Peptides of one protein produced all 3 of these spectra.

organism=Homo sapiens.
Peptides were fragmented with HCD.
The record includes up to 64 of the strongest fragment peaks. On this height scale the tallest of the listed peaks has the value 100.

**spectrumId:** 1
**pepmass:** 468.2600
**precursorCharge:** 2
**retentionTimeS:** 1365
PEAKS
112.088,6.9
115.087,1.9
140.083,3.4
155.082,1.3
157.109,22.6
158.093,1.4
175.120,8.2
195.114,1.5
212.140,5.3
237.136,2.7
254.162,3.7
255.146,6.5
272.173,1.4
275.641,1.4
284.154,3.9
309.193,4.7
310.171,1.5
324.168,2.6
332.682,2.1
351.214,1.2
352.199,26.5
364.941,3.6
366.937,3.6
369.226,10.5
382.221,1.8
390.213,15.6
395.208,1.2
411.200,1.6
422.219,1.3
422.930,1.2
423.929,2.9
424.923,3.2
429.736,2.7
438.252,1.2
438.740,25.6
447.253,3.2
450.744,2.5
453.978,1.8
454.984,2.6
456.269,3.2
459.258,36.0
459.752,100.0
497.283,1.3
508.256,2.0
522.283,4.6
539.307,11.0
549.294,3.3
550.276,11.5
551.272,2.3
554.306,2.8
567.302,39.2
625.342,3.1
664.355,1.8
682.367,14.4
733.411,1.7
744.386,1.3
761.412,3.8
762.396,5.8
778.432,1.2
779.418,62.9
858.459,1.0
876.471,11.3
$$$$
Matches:
1. RPGAGQPPR, 0.90
Identified fragments: 112.088 immonium R-NH3; 155.082 int(PG); 157.109 y1-H2O; 158.093 y1-NH3; 175.120 y1; 195.114 int(PP); 237.136 b2-NH3; 254.162 b2; 255.146 y2-NH3; 272.173 y2; 275.641 b6-NH3 2+; 284.154 b6 2+; 324.168 b7-NH3 2+; 332.682 b7 2+; 351.214 y3-H2O; 352.199 y3-NH3; 369.226 y3; 382.221 b4; 390.213 y8 2+; 411.200 int(PGAGQ); 422.219 b5-NH3; 459.258 precursor-H2O 2+; 459.752 precursor-NH3 2+; 497.283 y4; 508.256 int(PGAGQP); 539.307 a6; 549.294 b6-H2O; 550.276 b6-NH3; 554.306 y5; 567.302 b6; 625.342 y6; 664.355 b7; 682.367 y7; 733.411 a8; 744.386 b8-NH3; 761.412 b8; 762.396 y8-NH3; 779.418 y8

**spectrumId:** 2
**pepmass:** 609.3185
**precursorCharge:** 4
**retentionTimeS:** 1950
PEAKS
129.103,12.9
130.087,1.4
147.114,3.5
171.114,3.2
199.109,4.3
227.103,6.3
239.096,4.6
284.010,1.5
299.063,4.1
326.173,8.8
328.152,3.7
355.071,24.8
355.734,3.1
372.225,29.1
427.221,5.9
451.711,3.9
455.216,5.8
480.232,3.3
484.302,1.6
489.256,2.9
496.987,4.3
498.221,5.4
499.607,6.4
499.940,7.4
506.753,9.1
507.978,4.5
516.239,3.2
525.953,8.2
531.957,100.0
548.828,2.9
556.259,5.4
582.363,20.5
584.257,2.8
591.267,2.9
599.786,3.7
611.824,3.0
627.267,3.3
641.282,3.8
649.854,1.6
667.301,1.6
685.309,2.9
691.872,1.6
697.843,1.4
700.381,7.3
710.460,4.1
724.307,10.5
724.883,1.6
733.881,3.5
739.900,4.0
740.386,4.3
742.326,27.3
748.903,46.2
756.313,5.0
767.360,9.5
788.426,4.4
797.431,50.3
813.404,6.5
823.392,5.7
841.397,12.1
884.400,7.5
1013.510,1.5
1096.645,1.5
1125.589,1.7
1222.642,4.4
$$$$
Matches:
1. TPEVEEGVPPTSDEEKKPIPGAK, 0.99
Identified fragments: 129.103 y1-H2O; 130.087 y1-NH3; 147.114 y1; 171.114 a2; 199.109 b2; 227.103 int(PE); 326.173 int(PEV); 328.152 b3; 355.734 y7 2+; 372.225 y4; 427.221 b4; 455.216 int(PEVE); 484.302 y9 2+; 498.221 int(PPTSD); 499.607 y14 3+; 499.940 y14 3+ iso1; 531.957 y15 3+; 548.828 y10 2+; 556.259 b5; 582.363 y6; 584.257 int(PEVEE); 627.267 int(PPTSDE); 641.282 int(PEVEEG); 649.854 y12 2+; 667.301 b6-H2O; 685.309 b6; 691.872 y13-NH3 2+; 700.381 y13 2+; 710.460 y7; 739.900 y14-H2O 2+; 740.386 y14-NH3 2+; 742.326 b7; 748.903 y14 2+; 788.426 y15-H2O 2+; 797.431 y15 2+; 813.404 a8; 823.392 b8-H2O; 841.397 b8; 1096.645 y10

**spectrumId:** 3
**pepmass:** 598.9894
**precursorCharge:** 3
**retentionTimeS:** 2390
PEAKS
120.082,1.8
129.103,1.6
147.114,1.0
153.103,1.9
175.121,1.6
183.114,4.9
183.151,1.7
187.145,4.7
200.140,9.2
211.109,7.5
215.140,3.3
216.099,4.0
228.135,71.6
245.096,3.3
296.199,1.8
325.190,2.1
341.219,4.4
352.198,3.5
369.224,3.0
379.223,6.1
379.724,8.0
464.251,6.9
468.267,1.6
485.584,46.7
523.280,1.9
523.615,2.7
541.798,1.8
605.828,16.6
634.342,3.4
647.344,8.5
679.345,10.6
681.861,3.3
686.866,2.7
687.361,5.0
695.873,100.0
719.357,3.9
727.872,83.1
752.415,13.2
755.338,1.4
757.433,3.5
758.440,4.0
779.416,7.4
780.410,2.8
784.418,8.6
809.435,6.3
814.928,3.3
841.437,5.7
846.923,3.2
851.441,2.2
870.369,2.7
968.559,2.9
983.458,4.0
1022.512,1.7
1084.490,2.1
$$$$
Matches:
1. INIPM[Oxidation]GAFRPGAGQPPR, 0.99
Identified fragments: 120.082 immonium F; 175.121 y1; 200.140 a2; 211.109 b2-NH3; 228.135 b2; 245.096 int(PM[Oxidation]); 325.190 int(NIP); 341.219 b3; 352.198 y3-NH3; 369.224 y3; 468.267 y9 2+; 485.584 y14 3+; 523.280 y15 3+; 523.615 y15 3+ iso1; 541.798 y10 2+; 605.828 y12 2+; 647.344 y13-CH4SO 2+; 679.345 y13 2+; 695.873 y14-CH4SO 2+; 719.357 y14-NH3 2+; 727.872 y14 2+; 752.415 y15-CH4SO 2+; 779.416 y8; 784.418 y15 2+; 809.435 y16-CH4SO 2+; 841.437 y16 2+

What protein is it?
Small muscular protein (SMPX, Q9UHP9).

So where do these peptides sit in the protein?
INIPMGAFRPGAGQPPR (18-34), RPGAGQPPR (26-34), TPEVEEGVPPTSDEEKKPIPGAK (39-61).

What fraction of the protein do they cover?
The coverage comes to 40 of 88 residues, or 45%.